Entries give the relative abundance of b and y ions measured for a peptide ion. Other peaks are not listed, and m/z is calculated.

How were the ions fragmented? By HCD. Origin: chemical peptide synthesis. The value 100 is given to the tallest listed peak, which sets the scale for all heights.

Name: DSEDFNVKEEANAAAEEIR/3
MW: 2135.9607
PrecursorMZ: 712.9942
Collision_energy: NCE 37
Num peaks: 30
175.119 31 y1
203.066 29 b2
288.203 53 y2
309.166 1 y5²⁺
332.109 14 b3
344.685 1 y6²⁺
417.246 25 y3
447.136 15 b4
546.288 35 y4
594.204 5 b5
617.325 100 y5
632.770 1 b11²⁺
665.833 13 y12²⁺
688.362 92 y6
708.247 5 b6
715.368 5 y13²⁺
725.310 3 b13²⁺
759.400 44 y7
807.316 10 b7
845.923 2 y15²⁺
873.442 30 y8
903.437 2 y16²⁺
944.480 21 y9
1064.453 4 b9
1073.522 18 y10
1193.496 3 b10
1202.565 27 y11
1264.533 2 b11
1330.660 13 y12
1429.728 1 y13

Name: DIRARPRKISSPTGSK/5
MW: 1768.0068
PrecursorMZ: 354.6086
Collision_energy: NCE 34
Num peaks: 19
146.087 1 y3²⁺
147.113 32 y1
229.118 1 b2
234.145 25 y2
245.137 2 y5²⁺
289.175 2 b7³⁺
291.166 64 y3
306.682 7 b5²⁺
331.874 8 b8³⁺
369.568 4 b9³⁺
385.219 1 b3
392.214 16 y4
398.579 14 b10³⁺
427.590 100 b11³⁺
433.259 7 b7²⁺
459.941 3 b12³⁺
497.307 6 b8²⁺
553.849 2 b9²⁺
597.365 2 b10²⁺

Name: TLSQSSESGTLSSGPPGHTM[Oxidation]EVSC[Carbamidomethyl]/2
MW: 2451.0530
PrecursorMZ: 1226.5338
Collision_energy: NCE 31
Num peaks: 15
179.048 20 y1
215.139 58 b2
266.081 22 y2
877.390 19 b9
978.437 23 b10
1033.408 44 y9
1075.952 17 y21²⁺
1130.460 100 y10
1187.482 84 y11
1274.514 74 y12
1361.546 62 y13
1474.630 34 y14
1632.699 23 y16
1719.731 43 y17
1935.806 18 y19

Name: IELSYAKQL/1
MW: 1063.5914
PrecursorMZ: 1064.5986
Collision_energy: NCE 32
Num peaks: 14
243.134 100 b2
260.160 32 y2
356.218 31 b3
388.255 86 y3
443.250 29 b4
459.293 38 y4
606.313 13 b5
622.356 20 y5
677.350 27 b6
709.388 22 y6
805.445 18 b7
822.472 32 y7
933.504 80 b8
951.515 11 y8

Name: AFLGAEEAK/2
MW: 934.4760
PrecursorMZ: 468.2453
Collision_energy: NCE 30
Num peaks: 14
147.113 9 y1
218.150 14 y2
219.113 61 b2
332.197 4 b3
347.193 7 y3
359.193 9 y7²⁺
389.218 5 b4
432.727 2 y8²⁺
476.235 7 y4
547.272 12 y5
589.298 1 b6
604.294 100 y6
717.378 92 y7
864.446 3 y8

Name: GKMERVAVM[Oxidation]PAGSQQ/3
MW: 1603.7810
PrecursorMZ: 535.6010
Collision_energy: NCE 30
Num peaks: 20
147.076 100 y1
186.124 16 b2
275.135 5 y2
317.164 2 b3
386.710 3 b7²⁺
436.245 12 b8²⁺
446.207 2 b4
509.762 94 b9²⁺
558.289 14 b10²⁺
587.278 7 y6
593.807 47 b11²⁺
602.308 4 b5
622.318 50 b12²⁺
665.834 41 b13²⁺
701.376 5 b6
729.863 28 b14²⁺
772.413 8 b7
833.382 6 y8
871.482 22 b8
1018.517 48 b9

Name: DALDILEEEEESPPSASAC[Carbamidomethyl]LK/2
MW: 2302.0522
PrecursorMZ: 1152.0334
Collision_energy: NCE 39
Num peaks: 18
147.113 8 y1
187.071 43 b2
260.197 12 y2
300.155 43 b3
415.182 98 b4
420.228 26 y3
491.265 16 y4
528.266 30 b5
578.297 27 y5
641.350 5 b6
649.334 16 y6
736.366 11 y7
770.393 3 b7
833.419 28 y8
930.471 100 y9
1017.503 15 y10
1146.546 2 y11
1275.589 4 y12

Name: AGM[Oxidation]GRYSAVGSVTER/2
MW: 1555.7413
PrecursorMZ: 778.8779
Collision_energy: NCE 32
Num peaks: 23
129.066 2 b2
175.119 100 y1
276.101 5 b3
304.162 12 y2
405.209 9 y3
489.224 10 b5
504.278 9 y4
591.310 9 y5
612.820 10 y11²⁺
627.301 4 b13²⁺
641.331 45 y12²⁺
648.331 53 y6
714.849 3 y13²⁺
810.356 8 b8
818.437 37 y8
905.469 54 y9
909.425 11 b9
966.446 5 b10
1053.478 9 b11
1068.532 66 y10
1152.547 9 b12
1253.594 4 b13
1382.637 16 b14

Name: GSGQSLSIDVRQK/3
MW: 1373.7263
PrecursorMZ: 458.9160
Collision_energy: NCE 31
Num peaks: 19
145.061 47 b2
147.113 26 y1
265.674 43 y4²⁺
323.188 5 y5²⁺
330.141 6 b4
379.730 18 y6²⁺
417.173 7 b5
423.246 54 y7²⁺
431.272 9 y3
479.788 41 y8²⁺
523.304 100 y9²⁺
530.341 31 y4
587.333 14 y10²⁺
615.844 60 y11²⁺
645.368 46 y5
758.452 17 y6
845.484 56 y7
958.568 7 y8
1045.600 9 y9